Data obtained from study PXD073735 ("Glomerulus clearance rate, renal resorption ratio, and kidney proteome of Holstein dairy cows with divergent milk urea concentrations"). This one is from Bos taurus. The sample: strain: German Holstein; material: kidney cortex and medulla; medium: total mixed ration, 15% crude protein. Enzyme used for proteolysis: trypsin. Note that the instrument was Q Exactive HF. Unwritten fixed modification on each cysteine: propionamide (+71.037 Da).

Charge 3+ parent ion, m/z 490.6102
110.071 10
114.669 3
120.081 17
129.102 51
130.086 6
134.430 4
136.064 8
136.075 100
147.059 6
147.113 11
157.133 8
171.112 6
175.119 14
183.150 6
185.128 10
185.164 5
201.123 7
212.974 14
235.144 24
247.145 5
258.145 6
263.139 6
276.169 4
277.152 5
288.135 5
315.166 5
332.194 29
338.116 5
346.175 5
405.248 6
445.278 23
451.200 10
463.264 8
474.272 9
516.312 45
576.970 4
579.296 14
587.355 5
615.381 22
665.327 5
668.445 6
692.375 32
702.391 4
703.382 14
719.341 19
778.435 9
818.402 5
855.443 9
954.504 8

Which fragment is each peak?
136.075 is imm Y | 129.102 is y1-H2O | 516.312 is y5 | 692.375 is b5 | 332.194 is y3 | 235.144 is internal-YV-CO | 445.278 is y4 | 615.381 is y6 | 579.296 is b4 | 147.113 is y1 | 185.128 is internal-AI | 451.200 is internal-LYC | 855.443 is b6 | 778.435 is y7 | 954.504 is b7 | 157.133 is internal-AI-CO | 263.139 is internal-YV | 171.112 is internal-VA | 405.248 is b3 | 258.145 is y2-NH3 | 130.086 is y1-NH3 | 338.116 is internal-YC | 315.166 is y3-NH3 | 277.152 is internal-LY | 288.135 is internal-CI

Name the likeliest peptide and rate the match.
KLYCIYVAIGQK
Confidence in the match: high, 99%